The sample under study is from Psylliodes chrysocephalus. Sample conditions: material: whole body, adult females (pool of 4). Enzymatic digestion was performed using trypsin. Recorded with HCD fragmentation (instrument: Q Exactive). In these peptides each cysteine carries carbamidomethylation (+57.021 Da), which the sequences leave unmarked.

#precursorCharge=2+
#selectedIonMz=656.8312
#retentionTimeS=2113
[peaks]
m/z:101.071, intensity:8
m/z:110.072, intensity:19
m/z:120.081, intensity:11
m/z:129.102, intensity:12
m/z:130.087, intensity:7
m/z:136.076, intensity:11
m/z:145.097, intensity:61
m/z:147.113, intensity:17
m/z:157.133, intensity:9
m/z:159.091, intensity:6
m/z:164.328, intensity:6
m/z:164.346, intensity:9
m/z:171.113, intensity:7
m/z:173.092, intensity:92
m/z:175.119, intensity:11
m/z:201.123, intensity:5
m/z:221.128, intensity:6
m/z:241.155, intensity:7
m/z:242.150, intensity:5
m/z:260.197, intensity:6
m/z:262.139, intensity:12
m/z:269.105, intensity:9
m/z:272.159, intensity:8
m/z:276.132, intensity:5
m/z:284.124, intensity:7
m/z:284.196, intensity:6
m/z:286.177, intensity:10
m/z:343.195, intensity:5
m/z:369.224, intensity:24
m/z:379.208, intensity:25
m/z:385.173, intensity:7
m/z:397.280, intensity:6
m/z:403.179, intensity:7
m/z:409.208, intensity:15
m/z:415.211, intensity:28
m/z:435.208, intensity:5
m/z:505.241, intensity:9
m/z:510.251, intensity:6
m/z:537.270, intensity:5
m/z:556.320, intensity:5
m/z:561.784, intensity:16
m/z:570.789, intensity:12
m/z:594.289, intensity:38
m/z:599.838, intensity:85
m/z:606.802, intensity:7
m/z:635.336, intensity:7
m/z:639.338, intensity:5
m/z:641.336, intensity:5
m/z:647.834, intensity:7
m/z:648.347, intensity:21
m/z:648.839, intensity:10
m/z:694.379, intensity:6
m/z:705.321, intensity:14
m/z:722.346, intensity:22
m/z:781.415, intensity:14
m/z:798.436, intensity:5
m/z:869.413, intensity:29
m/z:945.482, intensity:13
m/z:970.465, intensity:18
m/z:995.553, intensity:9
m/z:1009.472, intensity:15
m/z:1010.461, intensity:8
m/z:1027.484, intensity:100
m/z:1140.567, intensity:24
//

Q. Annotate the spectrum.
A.
147.113: y1
262.139: y2
409.208: y3
537.270: y4
594.289: y5
722.346: y6
869.413: y7
435.208: y7^2
970.465: y8
1027.484: y9
1140.567: y10
570.789: y10^2
173.092: b2
286.177: b3
343.195: b4
129.102: y1-18
130.087: y1-17
705.321: y6-17
1009.472: y9-18
1010.461: y9-17
505.241: y9-18^2
561.784: y10-18^2
145.097: a2
171.113: internal-IG
242.150: internal-AIG
272.159: internal-IGT
276.132: internal-FQ
101.071: imm. Q
120.081: imm. F

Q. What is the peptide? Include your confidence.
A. TAIGTFQGQFDK
Confidence in the match: very strong, 99%
Likely also present: DSVTLSWRPPR, charge 2, m/z 657.35; its peaks: y1 175.119, y3 369.224, b4 403.179, y6 798.436, b8 945.482